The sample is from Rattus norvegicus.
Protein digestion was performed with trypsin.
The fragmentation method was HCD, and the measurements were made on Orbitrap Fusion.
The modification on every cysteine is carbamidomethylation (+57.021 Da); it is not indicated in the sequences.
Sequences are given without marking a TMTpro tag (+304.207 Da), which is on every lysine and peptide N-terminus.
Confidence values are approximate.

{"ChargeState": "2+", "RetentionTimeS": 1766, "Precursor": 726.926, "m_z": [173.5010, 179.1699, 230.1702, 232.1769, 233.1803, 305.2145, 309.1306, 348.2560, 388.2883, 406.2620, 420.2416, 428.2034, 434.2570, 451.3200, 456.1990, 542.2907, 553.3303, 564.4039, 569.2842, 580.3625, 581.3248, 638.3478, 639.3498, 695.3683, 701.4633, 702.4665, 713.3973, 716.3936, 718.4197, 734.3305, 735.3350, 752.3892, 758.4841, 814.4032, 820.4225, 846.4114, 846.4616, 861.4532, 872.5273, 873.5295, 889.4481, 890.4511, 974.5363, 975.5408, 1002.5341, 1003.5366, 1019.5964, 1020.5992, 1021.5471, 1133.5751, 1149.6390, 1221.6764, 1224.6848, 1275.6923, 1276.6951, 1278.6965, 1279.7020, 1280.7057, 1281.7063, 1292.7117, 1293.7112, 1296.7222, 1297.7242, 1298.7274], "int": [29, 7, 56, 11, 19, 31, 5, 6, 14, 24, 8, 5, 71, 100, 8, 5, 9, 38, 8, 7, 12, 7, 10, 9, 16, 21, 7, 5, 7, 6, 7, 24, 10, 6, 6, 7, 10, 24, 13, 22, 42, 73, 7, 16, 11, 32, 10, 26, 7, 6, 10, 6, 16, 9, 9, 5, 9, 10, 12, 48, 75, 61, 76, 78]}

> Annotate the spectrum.
305.2145 = intact tag; 309.1306 = internal-GGGH; 406.2620 = a1; 434.2570 = b1; 451.3200 = y1; 553.3303 = a2; 564.4039 = y2; 581.3248 = b2; 638.3478 = b3; 695.3683 = b4; 701.4633 = y3; 718.4197 = parent-NH3 2+; 752.3892 = b5; 758.4841 = y4; 861.4532 = a6; 872.5273 = y6; 889.4481 = b6; 974.5363 = a7; 1002.5341 = b7; 1019.5964 = y7

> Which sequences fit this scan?
EFGGGHIK
How sure: very strong

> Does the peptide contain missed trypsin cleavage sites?
There are none.

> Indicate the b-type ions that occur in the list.
b1, b2, b3, b4, b5, b6 and b7.